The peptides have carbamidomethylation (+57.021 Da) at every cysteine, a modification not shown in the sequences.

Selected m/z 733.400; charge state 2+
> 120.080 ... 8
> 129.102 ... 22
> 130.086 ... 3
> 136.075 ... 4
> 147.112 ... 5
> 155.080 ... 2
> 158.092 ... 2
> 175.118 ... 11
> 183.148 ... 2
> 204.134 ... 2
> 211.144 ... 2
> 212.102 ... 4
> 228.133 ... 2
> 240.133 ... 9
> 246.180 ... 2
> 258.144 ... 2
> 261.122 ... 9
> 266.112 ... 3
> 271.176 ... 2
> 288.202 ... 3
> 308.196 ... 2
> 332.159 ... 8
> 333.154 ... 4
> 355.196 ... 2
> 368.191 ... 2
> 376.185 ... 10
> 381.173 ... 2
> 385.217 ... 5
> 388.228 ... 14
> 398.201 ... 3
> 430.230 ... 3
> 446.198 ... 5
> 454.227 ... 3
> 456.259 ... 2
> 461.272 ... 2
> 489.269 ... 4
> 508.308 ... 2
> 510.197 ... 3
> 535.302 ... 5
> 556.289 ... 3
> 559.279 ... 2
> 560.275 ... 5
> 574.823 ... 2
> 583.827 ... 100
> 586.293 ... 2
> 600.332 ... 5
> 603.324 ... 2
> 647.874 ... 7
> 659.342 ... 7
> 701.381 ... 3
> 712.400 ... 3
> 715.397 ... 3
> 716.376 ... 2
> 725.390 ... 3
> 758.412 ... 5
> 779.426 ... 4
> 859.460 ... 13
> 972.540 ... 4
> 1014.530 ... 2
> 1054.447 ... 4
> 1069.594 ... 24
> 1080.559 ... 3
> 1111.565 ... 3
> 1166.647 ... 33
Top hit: (+42.01)-EKPPITVVGDVGGR
Certainty: 99%
Lower-ranked matches: none
PTMs: acetylation on the N-terminus | Calculated mass: 1464.7936 Da | Matched intensity: 58% | Measured neutral mass: 1464.785 Da | Order not fixed by the main ion series: G9-D10, V11-G13
Fragment ions: y1-NH3 158.092; y1 175.118; int(PI-CO) 183.148; int(PI) 211.144; int(PPI) 308.196; y4 388.228; y9(2+) 430.230; int(PPITV) 508.308; y11(2+) 535.302; y6 560.275; y12-H2O(2+) 574.823; y12(2+) 583.827; y13(2+) 647.874; y7 659.342; y8 758.412; y9 859.460; y10 972.540; y11 1069.594; y12 1166.647

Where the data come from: The specimen is from Homo sapiens. Digestion was done with trypsin. Fragmentation used: HCD.